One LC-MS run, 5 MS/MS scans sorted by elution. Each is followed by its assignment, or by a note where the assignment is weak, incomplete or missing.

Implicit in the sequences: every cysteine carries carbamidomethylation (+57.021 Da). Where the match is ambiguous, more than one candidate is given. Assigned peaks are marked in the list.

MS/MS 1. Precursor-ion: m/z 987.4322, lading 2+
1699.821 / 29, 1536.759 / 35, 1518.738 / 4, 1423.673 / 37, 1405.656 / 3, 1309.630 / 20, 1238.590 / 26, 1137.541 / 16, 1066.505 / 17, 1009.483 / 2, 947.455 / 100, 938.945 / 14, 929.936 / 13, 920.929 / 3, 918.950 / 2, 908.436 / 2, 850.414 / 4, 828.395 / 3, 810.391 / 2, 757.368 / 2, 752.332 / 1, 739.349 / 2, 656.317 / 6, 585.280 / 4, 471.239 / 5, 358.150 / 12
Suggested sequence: no peptide assigned

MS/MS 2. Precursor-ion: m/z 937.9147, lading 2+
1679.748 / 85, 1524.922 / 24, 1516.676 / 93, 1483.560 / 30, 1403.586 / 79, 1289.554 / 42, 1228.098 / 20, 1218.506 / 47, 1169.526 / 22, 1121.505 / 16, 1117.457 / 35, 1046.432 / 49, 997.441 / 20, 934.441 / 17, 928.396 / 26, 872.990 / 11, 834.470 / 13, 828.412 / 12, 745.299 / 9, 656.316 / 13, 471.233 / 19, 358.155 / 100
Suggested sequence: no peptide assigned

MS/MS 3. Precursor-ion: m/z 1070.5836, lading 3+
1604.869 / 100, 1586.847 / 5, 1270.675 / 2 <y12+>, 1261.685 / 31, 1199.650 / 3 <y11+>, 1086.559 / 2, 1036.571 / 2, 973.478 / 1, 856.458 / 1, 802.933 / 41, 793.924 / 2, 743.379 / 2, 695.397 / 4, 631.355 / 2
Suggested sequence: SIGNSLLYLGLSLASYLSSAMVSIVHSVTAR (confidence 55%)

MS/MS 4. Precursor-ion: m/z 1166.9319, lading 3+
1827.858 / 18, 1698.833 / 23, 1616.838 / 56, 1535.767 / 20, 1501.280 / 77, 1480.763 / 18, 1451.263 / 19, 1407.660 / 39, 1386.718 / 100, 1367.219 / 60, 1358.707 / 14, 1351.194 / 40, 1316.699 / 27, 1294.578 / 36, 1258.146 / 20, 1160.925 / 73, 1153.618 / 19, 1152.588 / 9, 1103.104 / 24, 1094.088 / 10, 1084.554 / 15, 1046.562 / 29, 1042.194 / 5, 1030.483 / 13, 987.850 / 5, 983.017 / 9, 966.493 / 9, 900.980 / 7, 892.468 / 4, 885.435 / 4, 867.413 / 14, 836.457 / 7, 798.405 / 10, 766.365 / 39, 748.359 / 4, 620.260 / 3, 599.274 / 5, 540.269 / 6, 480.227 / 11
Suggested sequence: unidentified

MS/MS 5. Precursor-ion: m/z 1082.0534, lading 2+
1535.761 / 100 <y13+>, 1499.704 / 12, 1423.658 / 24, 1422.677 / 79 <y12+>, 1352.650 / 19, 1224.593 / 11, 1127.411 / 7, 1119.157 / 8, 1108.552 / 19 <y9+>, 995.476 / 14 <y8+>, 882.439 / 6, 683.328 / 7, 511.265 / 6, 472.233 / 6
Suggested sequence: GLVSDGVIAQDINQASSFWR (confidence 90%)
Molecular formula: C95H147N27O31; Calculated monoisotopic mass: 2162.0756 Da; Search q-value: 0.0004

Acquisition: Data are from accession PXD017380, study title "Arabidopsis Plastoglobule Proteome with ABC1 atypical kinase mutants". Sample organism: Arabidopsis thaliana. Sample conditions: strain: Col-0; time: 2.5 weeks growth; medium: soil, 16 hour photoperiod. The digesting enzyme was trypsin. The spectra were recorded on Q Exactive.